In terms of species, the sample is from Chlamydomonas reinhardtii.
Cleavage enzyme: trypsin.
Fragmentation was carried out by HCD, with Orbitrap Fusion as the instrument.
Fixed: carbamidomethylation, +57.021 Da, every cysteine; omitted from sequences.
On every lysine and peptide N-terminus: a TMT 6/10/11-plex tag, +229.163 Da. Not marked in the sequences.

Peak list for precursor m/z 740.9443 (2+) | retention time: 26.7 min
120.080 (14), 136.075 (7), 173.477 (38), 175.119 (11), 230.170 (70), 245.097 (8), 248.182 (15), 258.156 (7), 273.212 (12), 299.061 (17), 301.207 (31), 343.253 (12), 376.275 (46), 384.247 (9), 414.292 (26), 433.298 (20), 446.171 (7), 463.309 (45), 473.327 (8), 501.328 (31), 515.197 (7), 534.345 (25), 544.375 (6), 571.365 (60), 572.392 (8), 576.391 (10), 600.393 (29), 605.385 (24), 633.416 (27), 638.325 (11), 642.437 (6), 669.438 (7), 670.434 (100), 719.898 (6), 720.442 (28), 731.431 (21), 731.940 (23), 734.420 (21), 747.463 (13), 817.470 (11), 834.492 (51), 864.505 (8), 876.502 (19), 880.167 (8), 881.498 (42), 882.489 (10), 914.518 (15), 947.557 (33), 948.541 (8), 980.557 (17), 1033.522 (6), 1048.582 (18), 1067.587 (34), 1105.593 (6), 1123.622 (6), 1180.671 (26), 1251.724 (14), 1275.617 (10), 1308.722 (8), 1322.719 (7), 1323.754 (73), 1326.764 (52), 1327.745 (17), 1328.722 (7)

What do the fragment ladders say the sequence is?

The neutral mass calculated from the precursor m/z 740.9443 and charge 2+ is 1479.874 Da.

y ions read from the C-terminal end; the starting point is water plus a proton (19.018):
y1 376.275: +357.257 = K(+229.16)
y2 433.298: +57.023 = G
y3 534.345: +101.047 = T
y4 605.385: +71.040 = A
y5 734.420: +129.035 = E
y6 881.498: +147.078 = F
y7 980.557: +99.059 = V
y8 1067.587: +87.030 = S
y9 1180.671: +113.084 = L/I
Remaining mass between the last y ion and MH+: 300.21 = A with the terminal +229.16

b ions in order from the N-terminus, measured from a proton (1.007):
b1 301.207: +300.200 = A with the terminal +229.16
b2 414.292: +113.085 = L/I
b3 501.328: +87.036 = S
b4 600.393: +99.065 = V
b5 747.463: +147.070 = F
b6 876.502: +129.039 = E
b7 947.557: +71.055 = A
Mass difference, last b ion to MH+ minus H2O: 515.31 = a gap that this step does not resolve

The peptide assignment is ALSVFEATGK, for which the calculated mass is 1479.870 Da. The mass differences alone cannot distinguish L from I.

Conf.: 99%
Fragment ions: 230.17 (tag ion); 376.28 (y1); 881.50 (y6); 1067.59 (y8); 947.56 (b7); 501.33 (b3); 301.21 (b1); 600.39 (b4); 1180.67 (y9); 414.29 (b2); 534.35 (y3); 605.39 (y4); 731.94 (p-18(2+)); 734.42 (y5); 433.30 (y2); 876.50 (b6); 1048.58 (b8); 980.56 (y7); 120.08 (immonium F); 747.46 (b5); 273.21 (a1); 473.33 (a3); 1105.59 (b9)